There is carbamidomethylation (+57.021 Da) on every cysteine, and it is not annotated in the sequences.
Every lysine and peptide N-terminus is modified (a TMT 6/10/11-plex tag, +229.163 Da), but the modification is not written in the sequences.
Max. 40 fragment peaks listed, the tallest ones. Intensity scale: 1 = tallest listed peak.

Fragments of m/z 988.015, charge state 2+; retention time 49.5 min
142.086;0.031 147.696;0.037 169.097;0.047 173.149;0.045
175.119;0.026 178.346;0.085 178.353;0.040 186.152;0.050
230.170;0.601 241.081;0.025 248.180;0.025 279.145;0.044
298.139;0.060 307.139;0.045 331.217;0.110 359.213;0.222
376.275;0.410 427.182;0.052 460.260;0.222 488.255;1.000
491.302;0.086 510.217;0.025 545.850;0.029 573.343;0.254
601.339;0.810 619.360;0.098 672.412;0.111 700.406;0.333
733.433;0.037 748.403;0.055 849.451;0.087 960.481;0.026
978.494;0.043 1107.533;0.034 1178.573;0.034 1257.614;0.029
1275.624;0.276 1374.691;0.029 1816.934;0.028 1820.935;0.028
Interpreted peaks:
- y1, 376.275
- y2, 491.302
- y3, 619.360
- y4, 748.403
- y5, 849.451
- y6, 978.494
- y7, 1107.533
- y8, 1178.573
- y9, 1275.624
- y10, 1374.691
- b1, 359.213
- b2, 488.255
- b3, 601.339
- b4, 700.406
- y6-H2O, 960.481
- y9-H2O, 1257.614
- a1, 331.217
- a2, 460.260
- a3, 573.343
- a4, 672.412
- internal PA, 169.097
- internal PAE, 298.139
- internal PAEE, 427.182
- intact tag, 230.170
Candidate: EELVPAEETEQDK [99%]
Chemical formula: C79[13C]8H141N17[15N]2O32; Theoretical neutral mass: 1974.0199 Da; Explained intensity: 89%; Cleavages seen: 12 of 12; Protein's organism: Homo sapiens; Precursor neutral mass: 1974.015 Da; Residues the ladder does not order: none

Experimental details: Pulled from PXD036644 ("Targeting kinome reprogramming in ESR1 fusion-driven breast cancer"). Species in the dataset: Homo sapiens and Mus musculus. Recorded for this sample: material: patient-derived xenograft tumor; clinical group: ER-positive breast cancer; fraction: 04. Protease used: trypsin. Tandem mass spectra were obtained on LTQ Orbitrap by means of HCD fragmentation.